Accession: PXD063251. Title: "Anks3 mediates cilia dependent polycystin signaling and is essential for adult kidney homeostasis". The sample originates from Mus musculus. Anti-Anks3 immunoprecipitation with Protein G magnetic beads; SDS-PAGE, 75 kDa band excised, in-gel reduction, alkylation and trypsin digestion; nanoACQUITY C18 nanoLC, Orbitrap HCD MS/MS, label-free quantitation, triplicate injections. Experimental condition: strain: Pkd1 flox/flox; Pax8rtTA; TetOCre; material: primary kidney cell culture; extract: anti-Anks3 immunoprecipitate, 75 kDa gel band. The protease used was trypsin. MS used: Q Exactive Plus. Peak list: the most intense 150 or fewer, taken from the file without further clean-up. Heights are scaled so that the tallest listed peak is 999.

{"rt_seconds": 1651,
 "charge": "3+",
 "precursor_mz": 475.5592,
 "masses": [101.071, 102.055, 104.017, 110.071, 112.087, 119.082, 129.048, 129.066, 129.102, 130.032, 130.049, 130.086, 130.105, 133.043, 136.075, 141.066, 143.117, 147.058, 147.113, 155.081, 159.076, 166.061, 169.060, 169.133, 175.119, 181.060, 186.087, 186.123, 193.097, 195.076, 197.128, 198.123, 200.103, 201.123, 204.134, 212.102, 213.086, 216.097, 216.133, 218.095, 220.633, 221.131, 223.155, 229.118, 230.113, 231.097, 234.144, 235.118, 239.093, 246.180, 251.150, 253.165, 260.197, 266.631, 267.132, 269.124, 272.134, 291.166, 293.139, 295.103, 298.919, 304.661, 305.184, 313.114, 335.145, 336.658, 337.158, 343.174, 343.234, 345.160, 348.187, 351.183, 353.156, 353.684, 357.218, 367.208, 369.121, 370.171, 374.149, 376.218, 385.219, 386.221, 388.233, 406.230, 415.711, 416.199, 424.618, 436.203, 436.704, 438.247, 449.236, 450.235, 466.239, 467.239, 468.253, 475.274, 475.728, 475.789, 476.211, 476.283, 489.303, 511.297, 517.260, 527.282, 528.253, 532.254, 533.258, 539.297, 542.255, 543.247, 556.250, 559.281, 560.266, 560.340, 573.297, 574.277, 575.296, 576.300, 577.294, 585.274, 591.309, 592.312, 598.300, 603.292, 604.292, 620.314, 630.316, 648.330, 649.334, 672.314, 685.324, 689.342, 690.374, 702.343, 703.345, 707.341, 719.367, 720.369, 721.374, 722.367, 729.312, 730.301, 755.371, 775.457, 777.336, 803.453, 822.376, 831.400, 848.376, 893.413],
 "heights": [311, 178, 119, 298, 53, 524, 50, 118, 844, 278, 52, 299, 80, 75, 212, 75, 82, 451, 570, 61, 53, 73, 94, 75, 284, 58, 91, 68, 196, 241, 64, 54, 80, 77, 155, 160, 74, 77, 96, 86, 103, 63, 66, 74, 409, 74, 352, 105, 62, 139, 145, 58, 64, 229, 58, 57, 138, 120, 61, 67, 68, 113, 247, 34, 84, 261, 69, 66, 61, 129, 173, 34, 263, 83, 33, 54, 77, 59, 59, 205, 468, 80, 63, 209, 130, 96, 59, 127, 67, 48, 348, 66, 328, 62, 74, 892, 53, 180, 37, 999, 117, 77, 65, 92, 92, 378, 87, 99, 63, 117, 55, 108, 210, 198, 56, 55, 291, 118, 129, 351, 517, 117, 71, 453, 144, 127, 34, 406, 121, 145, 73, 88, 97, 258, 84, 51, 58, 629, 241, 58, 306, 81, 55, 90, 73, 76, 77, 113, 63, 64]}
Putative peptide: RDLM[+15.9949]AC[+71.0371]AQTGSGK (90%)
Modifications: oxidation on M4 and propionamide on C6
Share of listed intensity explained: 30%
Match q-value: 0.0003
Precursor neutral mass: 1423.656 Da
Stretches of unproven order: R1-D2
Ion assignments:
147.113: y1
204.134: y2
291.166: y3
348.187: y4
449.236: y5
577.294: y6
648.330: y7
822.376: y8
893.413: y9
272.134: b2
385.219: b3
532.254: b4
266.631: b4++
603.292: b5
777.336: b6
848.376: b7
129.102: y1-H2O
130.086: y1-NH3
186.123: y2-H2O
559.281: y6-H2O
560.266: y6-NH3
630.316: y7-H2O
367.208: b3-H2O
468.253: b4-CH4SO
539.297: b5-CH4SO
575.296: a5
374.149: int C[+71.0371]AQ
101.071: immonium Q
112.087: immonium R-NH3
267.132: b4++ 13C
386.221: b3 13C
533.258: b4 13C
576.300: a5 13C
604.292: b5 13C
649.334: y7 13C